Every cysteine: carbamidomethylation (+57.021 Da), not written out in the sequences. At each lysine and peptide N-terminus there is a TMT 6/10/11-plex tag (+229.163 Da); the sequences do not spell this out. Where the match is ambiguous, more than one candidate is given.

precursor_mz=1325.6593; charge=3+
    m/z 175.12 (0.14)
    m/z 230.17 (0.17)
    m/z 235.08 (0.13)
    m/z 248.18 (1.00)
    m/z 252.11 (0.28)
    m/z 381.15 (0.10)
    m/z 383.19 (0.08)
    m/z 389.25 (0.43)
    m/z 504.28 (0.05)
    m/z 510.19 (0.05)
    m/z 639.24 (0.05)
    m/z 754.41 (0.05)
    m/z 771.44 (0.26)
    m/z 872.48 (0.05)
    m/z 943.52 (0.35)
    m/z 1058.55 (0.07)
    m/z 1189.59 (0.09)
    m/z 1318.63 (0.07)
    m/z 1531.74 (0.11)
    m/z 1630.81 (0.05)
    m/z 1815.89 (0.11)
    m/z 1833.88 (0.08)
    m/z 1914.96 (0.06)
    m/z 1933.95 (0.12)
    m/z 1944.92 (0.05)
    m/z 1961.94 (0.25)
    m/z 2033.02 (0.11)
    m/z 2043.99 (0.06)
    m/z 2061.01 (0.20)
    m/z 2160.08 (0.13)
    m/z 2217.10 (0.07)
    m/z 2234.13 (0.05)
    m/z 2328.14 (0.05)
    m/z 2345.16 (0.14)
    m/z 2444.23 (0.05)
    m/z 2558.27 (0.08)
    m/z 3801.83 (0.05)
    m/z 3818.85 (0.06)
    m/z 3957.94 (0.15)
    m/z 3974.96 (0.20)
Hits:
#1 NHEEEMKEFSNQVVGQVNVEMDATPGIDLTR [firm]
PTMs: only the fixed ones
Theoretical neutral mass: 3973.9556 Da
Precursor error: +0.1 ppm
Measured neutral mass: 3973.956 Da
Order not shown by the fragments: N1-N11, P25-I27, L29-T30
Peak assignments: y1 (175.12), y3 (389.25), y4 (504.28), y7 (771.44), y8 (872.48), y9 (943.52), y10 (1058.55), y11 (1189.59), y12 (1318.63), y14 (1531.74), y15 (1630.81), y17 (1815.89), y18 (1914.96), b11 (1833.88), b12 (1961.94), b13 (2061.01), b14 (2160.08), b15 (2217.10), b16 (2345.16), b17 (2444.23), b18 (2558.27), y7-NH3 (754.41), b12-NH3 (1944.92), b13-NH3 (2043.99), b16-NH3 (2328.14), a12 (1933.95), a13 (2033.02), precursor (3974.96), int PGID (383.19), intact tag (230.17)

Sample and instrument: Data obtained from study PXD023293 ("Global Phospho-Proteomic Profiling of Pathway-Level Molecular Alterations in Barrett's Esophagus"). Taxonomy: Homo sapiens. Sample conditions: material: esophageal biopsy; multiplexed: Barrett's esophagus, paired adjacent normal and non-Barrett's control biopsies. Proteolytic enzyme: trypsin. Tandem mass spectra were obtained on Q Exactive HF-X. Note that fragments of known charge are reported as if singly charged.